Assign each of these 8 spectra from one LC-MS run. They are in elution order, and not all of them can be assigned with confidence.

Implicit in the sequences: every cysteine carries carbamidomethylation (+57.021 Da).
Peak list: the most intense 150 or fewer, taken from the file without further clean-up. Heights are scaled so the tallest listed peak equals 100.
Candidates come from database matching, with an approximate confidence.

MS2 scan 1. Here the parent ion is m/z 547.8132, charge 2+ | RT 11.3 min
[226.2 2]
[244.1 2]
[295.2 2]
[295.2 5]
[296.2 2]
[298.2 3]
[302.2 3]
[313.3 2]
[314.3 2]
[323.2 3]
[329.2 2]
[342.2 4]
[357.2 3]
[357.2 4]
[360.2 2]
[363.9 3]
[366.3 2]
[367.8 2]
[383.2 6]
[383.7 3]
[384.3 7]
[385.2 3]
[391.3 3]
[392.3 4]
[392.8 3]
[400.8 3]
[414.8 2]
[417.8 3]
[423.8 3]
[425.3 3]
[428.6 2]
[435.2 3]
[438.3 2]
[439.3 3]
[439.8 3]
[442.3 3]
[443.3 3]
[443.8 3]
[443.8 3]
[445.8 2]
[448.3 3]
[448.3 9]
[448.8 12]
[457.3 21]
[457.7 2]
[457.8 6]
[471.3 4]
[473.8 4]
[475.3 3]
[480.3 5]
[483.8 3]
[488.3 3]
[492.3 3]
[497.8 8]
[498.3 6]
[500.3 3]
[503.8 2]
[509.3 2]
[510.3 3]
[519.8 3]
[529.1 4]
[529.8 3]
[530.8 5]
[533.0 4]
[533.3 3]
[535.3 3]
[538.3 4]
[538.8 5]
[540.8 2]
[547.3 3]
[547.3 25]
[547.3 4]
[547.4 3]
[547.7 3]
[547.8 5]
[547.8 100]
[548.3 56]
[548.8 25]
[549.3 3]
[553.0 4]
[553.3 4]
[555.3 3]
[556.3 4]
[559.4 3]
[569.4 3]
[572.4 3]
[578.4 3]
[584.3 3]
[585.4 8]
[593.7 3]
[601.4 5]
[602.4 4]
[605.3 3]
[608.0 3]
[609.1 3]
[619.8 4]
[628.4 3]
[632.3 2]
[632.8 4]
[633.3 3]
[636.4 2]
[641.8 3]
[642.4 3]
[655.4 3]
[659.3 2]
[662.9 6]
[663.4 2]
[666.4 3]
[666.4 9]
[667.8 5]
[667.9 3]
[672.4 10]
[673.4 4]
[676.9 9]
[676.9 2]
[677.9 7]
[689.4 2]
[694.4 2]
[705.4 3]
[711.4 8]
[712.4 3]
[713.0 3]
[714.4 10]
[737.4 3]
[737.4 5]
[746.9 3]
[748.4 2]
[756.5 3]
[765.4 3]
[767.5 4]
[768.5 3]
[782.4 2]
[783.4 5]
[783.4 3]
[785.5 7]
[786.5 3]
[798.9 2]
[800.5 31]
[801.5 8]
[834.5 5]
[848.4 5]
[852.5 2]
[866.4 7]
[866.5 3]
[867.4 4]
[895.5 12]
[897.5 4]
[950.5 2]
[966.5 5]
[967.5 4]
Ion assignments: 313.3 (b3), 366.3 (b4-H2O), 384.3 (b4), 448.3 (y8 2+ or b9-H2O 2+), 457.3 (b9 2+), 471.3 (b5), 492.3 (y4-H2O), 510.3 (y4), 538.8 (parent-H2O 2+), 585.4 (b6), 655.4 (b7-NH3), 672.4 (b7), 673.4 (b7 iso1), 694.4 (y6-NH3), 711.4 (y6), 712.4 (y6 iso1), 782.4 (y7), 783.4 (b8-NH3), 800.5 (b8), 801.5 (b8 iso1), 895.5 (y8), 966.5 (y9)
Putative peptide: KAIASNSKIY
Est. probability: 98%
Residues whose order the peaks leave open: none

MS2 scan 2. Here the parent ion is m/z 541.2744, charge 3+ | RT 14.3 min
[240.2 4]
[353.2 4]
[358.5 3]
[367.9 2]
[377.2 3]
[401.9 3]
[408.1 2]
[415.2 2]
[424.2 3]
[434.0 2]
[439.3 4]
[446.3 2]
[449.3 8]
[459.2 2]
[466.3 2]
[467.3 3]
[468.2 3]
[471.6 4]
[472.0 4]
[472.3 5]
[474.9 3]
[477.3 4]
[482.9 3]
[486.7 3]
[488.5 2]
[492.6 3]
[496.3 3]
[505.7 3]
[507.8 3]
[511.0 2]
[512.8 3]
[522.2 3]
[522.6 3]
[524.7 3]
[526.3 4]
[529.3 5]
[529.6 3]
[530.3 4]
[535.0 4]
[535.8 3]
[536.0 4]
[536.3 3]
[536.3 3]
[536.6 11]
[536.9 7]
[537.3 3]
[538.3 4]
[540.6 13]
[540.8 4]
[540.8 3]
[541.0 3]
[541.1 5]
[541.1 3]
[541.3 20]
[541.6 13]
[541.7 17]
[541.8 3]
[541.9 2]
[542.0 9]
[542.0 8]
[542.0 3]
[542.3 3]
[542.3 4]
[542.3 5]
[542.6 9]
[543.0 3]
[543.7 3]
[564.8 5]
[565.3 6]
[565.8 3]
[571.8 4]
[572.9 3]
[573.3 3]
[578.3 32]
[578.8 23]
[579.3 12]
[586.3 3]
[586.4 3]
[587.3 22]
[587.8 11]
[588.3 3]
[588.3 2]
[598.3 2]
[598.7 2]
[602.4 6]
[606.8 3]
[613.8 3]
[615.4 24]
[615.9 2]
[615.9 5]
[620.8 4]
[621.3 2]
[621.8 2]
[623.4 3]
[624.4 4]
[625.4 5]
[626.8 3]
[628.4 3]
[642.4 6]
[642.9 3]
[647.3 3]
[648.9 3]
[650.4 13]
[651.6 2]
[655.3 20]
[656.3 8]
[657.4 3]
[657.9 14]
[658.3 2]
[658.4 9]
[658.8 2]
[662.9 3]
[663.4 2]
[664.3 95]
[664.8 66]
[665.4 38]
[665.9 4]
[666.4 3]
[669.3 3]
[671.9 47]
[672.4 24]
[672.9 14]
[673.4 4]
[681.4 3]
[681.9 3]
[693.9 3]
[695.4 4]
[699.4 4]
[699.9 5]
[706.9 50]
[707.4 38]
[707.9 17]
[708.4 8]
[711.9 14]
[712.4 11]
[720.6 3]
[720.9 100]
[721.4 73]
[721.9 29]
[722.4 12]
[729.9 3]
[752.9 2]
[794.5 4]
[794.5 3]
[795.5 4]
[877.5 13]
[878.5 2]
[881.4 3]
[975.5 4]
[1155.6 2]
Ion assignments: -
Putative peptide: no confident match

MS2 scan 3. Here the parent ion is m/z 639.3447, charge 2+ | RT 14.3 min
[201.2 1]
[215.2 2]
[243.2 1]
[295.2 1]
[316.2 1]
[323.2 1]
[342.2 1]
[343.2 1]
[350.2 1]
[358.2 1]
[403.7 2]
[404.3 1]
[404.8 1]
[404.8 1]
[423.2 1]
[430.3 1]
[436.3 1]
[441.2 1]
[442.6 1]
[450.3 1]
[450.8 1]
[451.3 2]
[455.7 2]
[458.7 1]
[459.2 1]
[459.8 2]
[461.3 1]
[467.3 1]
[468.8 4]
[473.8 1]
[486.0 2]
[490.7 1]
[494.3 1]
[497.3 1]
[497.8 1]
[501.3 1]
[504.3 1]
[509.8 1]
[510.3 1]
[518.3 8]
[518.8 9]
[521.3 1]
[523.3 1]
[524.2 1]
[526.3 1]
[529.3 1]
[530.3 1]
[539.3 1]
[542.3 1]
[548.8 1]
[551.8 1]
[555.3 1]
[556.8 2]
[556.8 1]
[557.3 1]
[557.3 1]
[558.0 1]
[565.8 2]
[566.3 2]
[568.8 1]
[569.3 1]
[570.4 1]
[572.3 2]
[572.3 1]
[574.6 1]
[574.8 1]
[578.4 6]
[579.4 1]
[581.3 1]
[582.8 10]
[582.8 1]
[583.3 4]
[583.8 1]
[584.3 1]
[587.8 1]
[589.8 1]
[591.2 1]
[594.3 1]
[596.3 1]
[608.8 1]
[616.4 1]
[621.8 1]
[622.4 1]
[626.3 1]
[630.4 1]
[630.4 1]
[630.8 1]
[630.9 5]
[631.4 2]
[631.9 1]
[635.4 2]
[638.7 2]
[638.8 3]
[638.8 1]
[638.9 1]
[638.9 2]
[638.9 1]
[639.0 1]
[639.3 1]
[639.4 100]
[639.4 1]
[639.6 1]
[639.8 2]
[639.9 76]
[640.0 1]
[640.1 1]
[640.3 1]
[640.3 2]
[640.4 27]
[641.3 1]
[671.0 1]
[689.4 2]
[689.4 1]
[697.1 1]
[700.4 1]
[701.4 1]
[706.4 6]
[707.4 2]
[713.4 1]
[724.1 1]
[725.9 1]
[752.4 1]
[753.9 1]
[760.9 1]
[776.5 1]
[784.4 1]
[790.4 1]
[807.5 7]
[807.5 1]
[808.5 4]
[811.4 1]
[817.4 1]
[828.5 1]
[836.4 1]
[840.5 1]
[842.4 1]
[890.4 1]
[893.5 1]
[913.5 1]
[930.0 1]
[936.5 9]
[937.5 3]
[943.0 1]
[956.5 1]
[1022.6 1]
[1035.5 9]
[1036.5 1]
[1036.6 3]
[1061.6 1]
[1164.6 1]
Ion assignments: 215.2 (a2), 243.2 (b2), 342.2 (b3), 450.3 (y3), 468.8 (y7 2+), 518.3 (y8 2+), 555.3 (b5-NH3), 556.8 (b9 2+), 572.3 (b5), 578.4 (y4), 579.4 (y4 iso1), 582.8 (y9 2+), 630.4 (parent-H2O 2+), 689.4 (y5-NH3), 700.4 (b6), 706.4 (y5), 707.4 (y5 iso1), 790.4 (y6-NH3), 807.5 (y6), 811.4 (b7-NH3), 828.5 (b7), 936.5 (y7), 937.5 (y7 iso1), 956.5 (b8), 1035.5 (y8), 1036.5 (y8 iso1), 1164.6 (y9)
Putative peptide: IEVETQKQRF
Est. probability: 99%
Residues whose order the peaks leave open: none

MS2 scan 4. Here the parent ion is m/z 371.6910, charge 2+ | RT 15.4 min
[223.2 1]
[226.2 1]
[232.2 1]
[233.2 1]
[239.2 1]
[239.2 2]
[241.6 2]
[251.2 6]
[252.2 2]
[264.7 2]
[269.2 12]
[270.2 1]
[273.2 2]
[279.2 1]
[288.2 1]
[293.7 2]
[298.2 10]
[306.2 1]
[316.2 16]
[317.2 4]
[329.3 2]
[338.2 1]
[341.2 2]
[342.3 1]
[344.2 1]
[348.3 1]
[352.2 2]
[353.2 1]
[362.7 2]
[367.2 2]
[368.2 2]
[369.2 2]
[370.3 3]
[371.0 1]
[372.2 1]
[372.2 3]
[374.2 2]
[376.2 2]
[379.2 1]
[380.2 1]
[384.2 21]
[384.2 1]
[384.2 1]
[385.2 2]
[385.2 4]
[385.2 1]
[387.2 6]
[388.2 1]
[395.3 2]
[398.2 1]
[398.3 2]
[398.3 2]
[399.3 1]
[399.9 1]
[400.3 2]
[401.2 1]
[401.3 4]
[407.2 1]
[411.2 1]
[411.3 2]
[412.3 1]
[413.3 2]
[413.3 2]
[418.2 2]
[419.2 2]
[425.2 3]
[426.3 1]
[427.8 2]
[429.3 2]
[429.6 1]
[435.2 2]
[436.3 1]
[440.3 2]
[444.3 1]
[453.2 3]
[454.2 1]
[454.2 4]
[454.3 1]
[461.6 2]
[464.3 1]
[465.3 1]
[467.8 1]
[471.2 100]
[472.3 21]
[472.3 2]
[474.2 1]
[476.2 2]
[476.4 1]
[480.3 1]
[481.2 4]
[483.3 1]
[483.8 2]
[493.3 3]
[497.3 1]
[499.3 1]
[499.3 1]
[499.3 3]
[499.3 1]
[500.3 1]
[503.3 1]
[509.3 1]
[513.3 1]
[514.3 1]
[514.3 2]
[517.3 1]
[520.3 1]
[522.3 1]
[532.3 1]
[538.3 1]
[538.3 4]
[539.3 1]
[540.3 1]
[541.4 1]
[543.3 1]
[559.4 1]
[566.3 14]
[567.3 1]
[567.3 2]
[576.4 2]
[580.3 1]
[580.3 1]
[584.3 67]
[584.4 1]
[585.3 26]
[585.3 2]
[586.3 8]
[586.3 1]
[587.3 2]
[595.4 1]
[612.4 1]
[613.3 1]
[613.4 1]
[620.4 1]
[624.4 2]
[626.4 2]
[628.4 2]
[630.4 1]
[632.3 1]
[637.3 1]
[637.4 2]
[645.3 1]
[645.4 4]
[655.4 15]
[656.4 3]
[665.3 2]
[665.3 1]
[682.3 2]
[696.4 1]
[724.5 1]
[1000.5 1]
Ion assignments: -
Putative peptide: unassigned

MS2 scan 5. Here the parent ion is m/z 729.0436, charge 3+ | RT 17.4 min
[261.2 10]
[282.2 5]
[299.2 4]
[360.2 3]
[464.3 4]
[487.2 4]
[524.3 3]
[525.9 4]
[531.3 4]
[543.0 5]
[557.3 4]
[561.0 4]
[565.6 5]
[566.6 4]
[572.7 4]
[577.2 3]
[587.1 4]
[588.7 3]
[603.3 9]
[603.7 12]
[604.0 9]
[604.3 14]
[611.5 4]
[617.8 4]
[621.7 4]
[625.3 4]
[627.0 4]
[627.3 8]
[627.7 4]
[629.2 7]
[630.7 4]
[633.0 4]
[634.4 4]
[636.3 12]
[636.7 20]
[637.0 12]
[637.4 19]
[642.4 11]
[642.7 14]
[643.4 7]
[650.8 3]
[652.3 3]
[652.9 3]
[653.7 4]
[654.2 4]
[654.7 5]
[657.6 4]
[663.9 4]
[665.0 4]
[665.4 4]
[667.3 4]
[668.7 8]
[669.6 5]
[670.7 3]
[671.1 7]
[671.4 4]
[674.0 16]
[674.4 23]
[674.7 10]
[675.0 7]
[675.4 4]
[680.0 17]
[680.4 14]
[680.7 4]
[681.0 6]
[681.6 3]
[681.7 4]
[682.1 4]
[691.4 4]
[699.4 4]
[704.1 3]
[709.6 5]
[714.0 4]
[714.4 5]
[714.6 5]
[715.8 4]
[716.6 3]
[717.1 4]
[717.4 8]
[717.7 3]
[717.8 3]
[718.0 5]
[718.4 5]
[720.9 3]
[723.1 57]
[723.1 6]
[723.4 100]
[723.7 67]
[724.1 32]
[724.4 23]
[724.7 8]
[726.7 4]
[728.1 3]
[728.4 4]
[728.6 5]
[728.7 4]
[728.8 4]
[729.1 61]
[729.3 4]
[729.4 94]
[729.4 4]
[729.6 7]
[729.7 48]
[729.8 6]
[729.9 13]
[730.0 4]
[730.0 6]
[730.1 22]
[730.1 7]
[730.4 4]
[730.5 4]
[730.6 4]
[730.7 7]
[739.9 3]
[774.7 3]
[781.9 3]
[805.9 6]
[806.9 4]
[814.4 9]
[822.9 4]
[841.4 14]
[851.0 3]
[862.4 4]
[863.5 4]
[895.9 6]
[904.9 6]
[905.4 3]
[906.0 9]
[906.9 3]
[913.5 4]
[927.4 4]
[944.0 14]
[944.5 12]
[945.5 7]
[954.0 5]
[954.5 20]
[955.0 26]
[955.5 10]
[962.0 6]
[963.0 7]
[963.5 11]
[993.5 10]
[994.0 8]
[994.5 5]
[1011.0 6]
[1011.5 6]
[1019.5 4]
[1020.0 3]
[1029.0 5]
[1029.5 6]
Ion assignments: -
Putative peptide: unknown

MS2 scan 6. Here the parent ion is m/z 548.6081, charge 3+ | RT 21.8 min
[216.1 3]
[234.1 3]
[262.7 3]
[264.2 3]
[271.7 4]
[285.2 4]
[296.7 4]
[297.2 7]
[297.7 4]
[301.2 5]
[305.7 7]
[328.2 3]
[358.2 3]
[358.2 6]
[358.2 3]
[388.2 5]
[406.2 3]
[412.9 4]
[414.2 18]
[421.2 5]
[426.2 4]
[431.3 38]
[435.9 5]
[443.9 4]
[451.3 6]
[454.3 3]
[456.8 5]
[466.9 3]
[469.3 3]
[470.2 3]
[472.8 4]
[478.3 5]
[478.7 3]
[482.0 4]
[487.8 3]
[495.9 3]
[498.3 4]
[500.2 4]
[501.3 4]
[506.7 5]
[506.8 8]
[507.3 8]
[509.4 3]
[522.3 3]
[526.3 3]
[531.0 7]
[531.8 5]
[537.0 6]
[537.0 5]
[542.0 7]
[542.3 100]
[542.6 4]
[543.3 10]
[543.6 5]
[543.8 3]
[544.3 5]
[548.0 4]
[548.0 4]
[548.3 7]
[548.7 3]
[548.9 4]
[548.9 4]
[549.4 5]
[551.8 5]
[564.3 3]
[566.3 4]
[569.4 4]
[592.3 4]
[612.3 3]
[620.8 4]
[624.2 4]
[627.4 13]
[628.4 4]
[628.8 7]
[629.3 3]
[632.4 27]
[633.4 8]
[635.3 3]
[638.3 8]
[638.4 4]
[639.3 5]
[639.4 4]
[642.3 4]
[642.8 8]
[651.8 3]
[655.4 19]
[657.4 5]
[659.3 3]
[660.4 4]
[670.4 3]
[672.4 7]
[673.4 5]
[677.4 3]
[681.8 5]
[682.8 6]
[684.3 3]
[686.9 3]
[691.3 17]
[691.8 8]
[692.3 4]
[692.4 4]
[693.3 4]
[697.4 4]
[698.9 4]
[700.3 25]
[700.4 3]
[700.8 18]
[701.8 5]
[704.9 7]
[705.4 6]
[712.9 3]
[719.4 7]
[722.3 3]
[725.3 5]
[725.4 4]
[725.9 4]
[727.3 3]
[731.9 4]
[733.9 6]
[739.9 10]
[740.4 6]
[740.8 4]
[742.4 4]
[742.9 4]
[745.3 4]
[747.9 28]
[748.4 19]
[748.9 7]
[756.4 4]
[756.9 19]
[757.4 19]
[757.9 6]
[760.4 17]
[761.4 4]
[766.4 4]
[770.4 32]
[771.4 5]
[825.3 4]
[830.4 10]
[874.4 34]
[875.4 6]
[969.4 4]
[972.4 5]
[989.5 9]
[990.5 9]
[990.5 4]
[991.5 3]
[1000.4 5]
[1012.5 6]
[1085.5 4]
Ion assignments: 285.2 (b2), 414.2 (b3), 469.3 (y4), 506.8 (b8 2+), 542.3 (b4), 627.4 (a5), 632.4 (y5), 633.4 (y5 iso1), 638.3 (b5-NH3), 655.4 (b5), 691.3 (b11-H2O 2+), 700.3 (b11 2+), 747.9 (b12-H2O 2+), 756.9 (b12 2+), 760.4 (y6), 761.4 (y6 iso1), 770.4 (b6), 771.4 (b6 iso1), 874.4 (y7), 875.4 (y7 iso1), 989.5 (y8), 1012.5 (b8)
Putative peptide: RQEQIDNQYHSLL
Est. probability: 99%
Residues whose order the peaks leave open: R1-Q2, H10-S11

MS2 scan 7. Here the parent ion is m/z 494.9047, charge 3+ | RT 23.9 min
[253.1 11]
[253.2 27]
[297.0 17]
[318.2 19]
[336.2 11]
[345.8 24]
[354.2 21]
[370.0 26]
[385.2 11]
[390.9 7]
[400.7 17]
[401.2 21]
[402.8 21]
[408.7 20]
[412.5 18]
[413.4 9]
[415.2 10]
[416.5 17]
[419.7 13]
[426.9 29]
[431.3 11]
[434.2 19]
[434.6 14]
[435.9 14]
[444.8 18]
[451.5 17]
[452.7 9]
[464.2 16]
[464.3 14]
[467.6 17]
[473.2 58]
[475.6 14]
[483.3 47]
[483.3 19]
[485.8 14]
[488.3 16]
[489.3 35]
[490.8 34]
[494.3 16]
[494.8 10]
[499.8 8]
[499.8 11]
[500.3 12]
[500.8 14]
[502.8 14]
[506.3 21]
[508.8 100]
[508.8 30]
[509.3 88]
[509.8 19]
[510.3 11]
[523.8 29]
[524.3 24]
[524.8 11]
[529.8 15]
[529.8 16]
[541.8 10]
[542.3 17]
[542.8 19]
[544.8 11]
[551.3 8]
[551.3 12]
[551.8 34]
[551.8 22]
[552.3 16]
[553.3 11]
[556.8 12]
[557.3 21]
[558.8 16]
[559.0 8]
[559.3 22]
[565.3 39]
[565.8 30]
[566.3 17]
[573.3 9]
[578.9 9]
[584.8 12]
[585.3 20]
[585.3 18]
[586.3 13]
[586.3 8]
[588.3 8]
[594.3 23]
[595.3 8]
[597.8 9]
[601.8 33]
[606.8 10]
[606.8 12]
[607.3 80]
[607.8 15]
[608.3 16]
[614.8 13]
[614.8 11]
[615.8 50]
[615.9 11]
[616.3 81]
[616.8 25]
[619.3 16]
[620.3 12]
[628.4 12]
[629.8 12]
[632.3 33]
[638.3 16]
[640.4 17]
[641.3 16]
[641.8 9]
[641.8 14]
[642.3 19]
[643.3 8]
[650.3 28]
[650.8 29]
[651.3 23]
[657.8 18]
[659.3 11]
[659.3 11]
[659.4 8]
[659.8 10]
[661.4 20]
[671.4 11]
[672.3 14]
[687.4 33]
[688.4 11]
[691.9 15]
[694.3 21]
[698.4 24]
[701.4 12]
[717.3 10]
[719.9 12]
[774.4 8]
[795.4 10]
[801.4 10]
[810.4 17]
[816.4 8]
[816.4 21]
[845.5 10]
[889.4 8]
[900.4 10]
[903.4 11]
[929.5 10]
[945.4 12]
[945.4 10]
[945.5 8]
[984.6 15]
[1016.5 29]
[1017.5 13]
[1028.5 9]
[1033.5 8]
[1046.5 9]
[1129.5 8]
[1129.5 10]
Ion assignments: 253.2 (y2), 354.2 (y3), 408.7 (b7 2+), 473.2 (b8 2+), 489.3 (parent-H2O 3+), 499.8 (b9-H2O 2+), 508.8 (b9 2+), 565.3 (b10 2+), 615.8 (b11 2+), 616.3 (b5), 687.4 (b6), 688.4 (b6 iso1), 816.4 (b7), 945.4 (b8), 1016.5 (b9), 1017.5 (b9 iso1), 1129.5 (b10)
Putative peptide: DKRSEAEEAITSF
Est. probability: 98%
Residues whose order the peaks leave open: D1-E5, S12-F13

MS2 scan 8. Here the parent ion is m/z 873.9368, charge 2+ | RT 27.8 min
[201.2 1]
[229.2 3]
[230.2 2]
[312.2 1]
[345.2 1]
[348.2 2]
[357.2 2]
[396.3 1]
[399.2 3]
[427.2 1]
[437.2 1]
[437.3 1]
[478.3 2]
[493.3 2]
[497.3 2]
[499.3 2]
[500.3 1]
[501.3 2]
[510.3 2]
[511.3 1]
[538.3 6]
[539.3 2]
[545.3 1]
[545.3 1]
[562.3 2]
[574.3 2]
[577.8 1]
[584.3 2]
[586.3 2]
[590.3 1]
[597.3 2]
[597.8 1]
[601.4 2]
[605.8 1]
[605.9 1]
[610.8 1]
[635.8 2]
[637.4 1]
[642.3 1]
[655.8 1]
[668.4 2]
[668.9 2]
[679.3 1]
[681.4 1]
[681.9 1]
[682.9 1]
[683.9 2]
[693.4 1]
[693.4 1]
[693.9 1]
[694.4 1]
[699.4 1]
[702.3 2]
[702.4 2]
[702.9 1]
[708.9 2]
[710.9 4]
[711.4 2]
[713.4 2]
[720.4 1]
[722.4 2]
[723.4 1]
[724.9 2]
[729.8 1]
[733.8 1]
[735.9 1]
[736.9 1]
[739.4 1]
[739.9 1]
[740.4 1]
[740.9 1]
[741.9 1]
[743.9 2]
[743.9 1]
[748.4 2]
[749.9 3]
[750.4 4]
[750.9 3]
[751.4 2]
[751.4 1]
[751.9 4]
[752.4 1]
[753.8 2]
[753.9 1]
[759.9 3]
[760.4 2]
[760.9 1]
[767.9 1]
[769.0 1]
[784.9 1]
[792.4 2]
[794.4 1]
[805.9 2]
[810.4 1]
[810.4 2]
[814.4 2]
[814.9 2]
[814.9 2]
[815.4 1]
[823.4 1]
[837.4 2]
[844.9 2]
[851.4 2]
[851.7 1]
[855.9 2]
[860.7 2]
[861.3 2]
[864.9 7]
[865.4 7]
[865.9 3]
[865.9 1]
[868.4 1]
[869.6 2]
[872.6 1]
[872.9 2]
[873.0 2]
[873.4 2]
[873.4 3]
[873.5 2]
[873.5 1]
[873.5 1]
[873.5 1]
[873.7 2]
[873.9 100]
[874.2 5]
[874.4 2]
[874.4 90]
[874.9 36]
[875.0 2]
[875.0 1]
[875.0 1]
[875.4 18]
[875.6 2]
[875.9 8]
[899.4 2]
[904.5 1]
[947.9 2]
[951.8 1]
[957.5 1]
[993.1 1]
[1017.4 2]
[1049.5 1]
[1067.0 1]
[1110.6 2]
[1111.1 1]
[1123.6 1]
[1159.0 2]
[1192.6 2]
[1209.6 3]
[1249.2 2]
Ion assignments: -
Putative peptide: no reliable match

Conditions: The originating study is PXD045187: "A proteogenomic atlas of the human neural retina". Species of origin: Homo sapiens. Retina homogenised, reduced/alkylated, in-solution digestion with trypsin, chymotrypsin or LysC+AspN; Evosep One C18 (30 samples/day), timsTOF Pro 2, positive mode dda-PASEF. Sample details: material: neural retina; clinical group: healthy (no visual impairment). The protease used was chymotrypsin. Spectra were acquired on timsTOF Pro 2. MS2 resolution: low (0.5 m/z tolerance).